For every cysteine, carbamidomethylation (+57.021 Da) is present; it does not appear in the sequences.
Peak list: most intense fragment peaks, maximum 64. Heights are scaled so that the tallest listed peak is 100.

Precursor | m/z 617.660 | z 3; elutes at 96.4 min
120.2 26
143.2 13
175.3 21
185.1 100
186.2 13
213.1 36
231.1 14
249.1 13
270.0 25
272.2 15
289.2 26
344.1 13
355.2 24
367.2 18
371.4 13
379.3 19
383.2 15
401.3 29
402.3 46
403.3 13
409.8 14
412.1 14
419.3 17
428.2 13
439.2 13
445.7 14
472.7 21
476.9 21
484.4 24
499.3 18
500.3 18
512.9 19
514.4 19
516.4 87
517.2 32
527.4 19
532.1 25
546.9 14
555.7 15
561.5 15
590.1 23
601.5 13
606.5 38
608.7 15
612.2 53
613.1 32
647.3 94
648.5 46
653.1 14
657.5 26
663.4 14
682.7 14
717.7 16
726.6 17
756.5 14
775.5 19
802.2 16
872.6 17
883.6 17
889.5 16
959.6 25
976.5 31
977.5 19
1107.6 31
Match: VIGIFTLMSNQMNLNR 99%
Mods: none
Molecular formula: C80H135N23O23S2
Calculated mass: 1849.9543 Da
Bond coverage: 12 of 15
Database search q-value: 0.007
Neutral mass: 1849.958 Da
Order taken from the database: V1-I2, F5-L7
Peak assignments:
120.2 26 imm F
143.2 13 unknown
175.3 21 y1
185.1 100 a2
186.2 13 unknown
213.1 36 b2
231.1 14 unknown
249.1 13 unknown
270.0 25 b3
272.2 15 y2-NH3
289.2 26 y2
344.1 13 unknown
355.2 24 unknown
367.2 18 unknown
371.4 13 unknown
379.3 19 unknown
383.2 15 b4
401.3 29 unknown
402.3 46 y3
403.3 13 y3 13C
409.8 14 unknown
412.1 14 unknown
419.3 17 unknown
428.2 13 unknown
439.2 13 unknown
445.7 14 unknown
472.7 21 unknown
476.9 21 unknown
484.4 24 unknown
499.3 18 y4-NH3
500.3 18 unknown
512.9 19 unknown
514.4 19 unknown
516.4 87 y4
517.2 32 y4 13C
527.4 19 unknown
532.1 25 unknown
546.9 14 unknown
555.7 15 unknown
561.5 15 unknown
590.1 23 unknown
601.5 13 unknown
606.5 38 unknown
608.7 15 unknown
612.2 53 unknown
613.1 32 unknown
647.3 94 y5
648.5 46 y5 13C
653.1 14 unknown
657.5 26 unknown
663.4 14 unknown
682.7 14 unknown
717.7 16 unknown
726.6 17 unknown
756.5 14 unknown
775.5 19 y6
802.2 16 unknown
872.6 17 unknown
883.6 17 unknown
889.5 16 y7
959.6 25 unknown
976.5 31 y8
977.5 19 y8 13C
1107.6 31 y9

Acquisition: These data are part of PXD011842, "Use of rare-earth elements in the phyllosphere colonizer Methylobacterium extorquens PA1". Source species: Methylorubrum extorquens PA1. The sample: strain: PA1; material: bacterial cells; setting: in planta (Arabidopsis thaliana phyllosphere). Digestion protease: trypsin. These are HCD spectra acquired on Orbitrap Fusion. MS2 resolution: low (0.5 m/z tolerance).